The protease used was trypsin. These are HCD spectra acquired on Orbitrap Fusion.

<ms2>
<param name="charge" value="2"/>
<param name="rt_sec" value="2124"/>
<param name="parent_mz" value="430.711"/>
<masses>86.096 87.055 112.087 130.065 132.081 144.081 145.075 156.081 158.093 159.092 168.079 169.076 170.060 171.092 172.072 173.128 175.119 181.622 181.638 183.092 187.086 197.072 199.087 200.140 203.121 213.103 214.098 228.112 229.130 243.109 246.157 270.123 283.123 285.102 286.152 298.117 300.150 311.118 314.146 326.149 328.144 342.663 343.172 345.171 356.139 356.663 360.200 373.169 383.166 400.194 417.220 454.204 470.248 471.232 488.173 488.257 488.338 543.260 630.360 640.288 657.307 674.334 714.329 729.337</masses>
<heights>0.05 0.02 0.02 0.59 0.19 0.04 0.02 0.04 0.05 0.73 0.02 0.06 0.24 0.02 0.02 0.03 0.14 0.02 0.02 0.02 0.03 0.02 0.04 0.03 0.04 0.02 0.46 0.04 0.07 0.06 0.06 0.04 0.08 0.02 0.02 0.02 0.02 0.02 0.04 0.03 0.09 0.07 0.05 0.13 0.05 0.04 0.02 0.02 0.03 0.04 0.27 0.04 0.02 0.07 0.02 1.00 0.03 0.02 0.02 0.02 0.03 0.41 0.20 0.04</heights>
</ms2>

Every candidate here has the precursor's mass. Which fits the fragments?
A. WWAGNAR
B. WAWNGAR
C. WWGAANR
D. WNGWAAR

A fits best. Matched ions (b and y): 7 for A, 4 for B, 5 for C and 3 for D.

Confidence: 99%
Assignments:
ion	m/z
y1 +R	175.119
y2 +A	246.157
y3 +N	360.200
y4 +G	417.220
y5 +A	488.257
y6 +W	674.334
b2 +WW	373.169
y1-NH3	158.093
y2-NH3	229.130
y3-NH3	343.172
y4-NH3	400.194
y5-NH3	471.232
y6-NH3	657.307
a2	345.171
internal-GN	172.072
internal-AGN	243.109
internal-AGNA	314.146
imm. N	87.055
imm. R-NH3	112.087
imm. W	159.092